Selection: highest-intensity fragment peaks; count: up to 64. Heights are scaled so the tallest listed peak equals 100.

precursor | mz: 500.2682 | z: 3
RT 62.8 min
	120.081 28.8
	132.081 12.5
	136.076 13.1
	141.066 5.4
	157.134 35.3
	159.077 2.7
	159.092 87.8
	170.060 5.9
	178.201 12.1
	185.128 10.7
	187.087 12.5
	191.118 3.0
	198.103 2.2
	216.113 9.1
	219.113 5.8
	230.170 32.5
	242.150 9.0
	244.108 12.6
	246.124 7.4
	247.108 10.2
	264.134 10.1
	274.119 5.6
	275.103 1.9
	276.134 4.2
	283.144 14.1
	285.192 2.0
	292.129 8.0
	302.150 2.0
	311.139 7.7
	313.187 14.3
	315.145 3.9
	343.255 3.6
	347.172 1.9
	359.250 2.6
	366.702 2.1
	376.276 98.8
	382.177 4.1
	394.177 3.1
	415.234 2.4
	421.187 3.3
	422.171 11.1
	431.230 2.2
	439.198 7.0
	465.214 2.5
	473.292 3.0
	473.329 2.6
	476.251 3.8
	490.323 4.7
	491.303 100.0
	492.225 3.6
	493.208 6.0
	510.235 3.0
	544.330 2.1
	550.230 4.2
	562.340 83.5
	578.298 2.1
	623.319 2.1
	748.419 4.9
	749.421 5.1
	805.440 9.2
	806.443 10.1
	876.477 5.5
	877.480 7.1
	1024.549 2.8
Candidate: ALQYFAGWADK[TMT6plex] (99%)
PTMs: a TMT 6/10/11-plex tag on K11; Chemical formula: C69[13C]4H104N15[15N]O18; Theoretical neutral mass: 1497.7819 Da; Cleavages seen: 9 of 10; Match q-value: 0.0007; Residues whose order the peaks leave open: A1-L2
What each peak is: 120.081 is immonium F, 136.076 is immonium Y, 157.134 is a2, 159.092 is immonium W, 185.128 is b2, 191.118 is int. FA-CO, 216.113 is int. GW-CO, 219.113 is int. FA, 230.170 is whole tag, 242.150 is int. LQ, 244.108 is int. GW, 264.134 is int. QY-CO, 276.134 is int. FAG, 283.144 is int. YF-CO, 285.192 is a3, 292.129 is int. QY, 311.139 is int. YF, 313.187 is b3, 315.145 is int. AGW, 359.250 is y1-NH3, 376.276 is y1, 382.177 is int. YFA, 439.198 is int. QYF, 473.292 is y2-H2O, 476.251 is b4, 491.303 is y2, 510.235 is int. QYFA, 544.330 is y3-H2O, 562.340 is y3, 623.319 is b5, 748.419 is y4, 805.440 is y5, 876.477 is y6

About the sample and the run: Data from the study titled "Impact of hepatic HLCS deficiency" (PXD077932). The sample under study is from Mus musculus. Sample conditions: run type: fraction series; material: liver; genotype: Hlcs floxed; time: 24 h fasted; tmt mix: eGFP-injected control and iCre-injected Hlcs liver knockout; fraction: 8. The proteins underwent trypsin digestion. Fragmentation by HCD; spectra measured on Orbitrap Fusion Lumos.